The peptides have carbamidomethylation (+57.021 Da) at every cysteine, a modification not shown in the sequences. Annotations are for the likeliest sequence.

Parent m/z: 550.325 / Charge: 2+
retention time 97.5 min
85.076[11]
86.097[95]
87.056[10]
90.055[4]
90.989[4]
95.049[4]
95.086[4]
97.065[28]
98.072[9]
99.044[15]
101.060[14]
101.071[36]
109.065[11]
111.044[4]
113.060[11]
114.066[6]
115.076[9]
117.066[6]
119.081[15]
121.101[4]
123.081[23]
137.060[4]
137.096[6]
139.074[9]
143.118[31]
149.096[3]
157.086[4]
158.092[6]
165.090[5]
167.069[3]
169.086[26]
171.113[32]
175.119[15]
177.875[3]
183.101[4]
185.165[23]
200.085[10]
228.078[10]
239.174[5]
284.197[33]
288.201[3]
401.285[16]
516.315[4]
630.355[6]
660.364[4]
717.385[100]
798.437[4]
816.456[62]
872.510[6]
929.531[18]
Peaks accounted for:
mz,ion
175.119,y1+ +R
288.201,y2+ +L
401.285,y3+ +L
516.315,y4+ +D
630.355,y5+ +N
717.385,y6+ +S
816.456,y7+ +V
929.531,y8+ +L
171.113,b2+ +GL
284.197,b3+ +L
158.092,y1-NH3+
798.437,y7-H2O+
143.118,a2+
86.097,imm(L/I)
87.056,imm(N)
Interpretation: GLLVSNDLLR - 99%
Formula: C48H86N14O15; Intensity explained: 56%; Neutral mass: 1098.635 Da

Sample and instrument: organism=Chlamydomonas reinhardtii. Conditions of this sample: material: soluble secretome of mating gametes; extract: SDS-PAGE gel slice, tryptic digest. Proteins were subjected to digestion with trypsin. Instrument used: Orbitrap Fusion.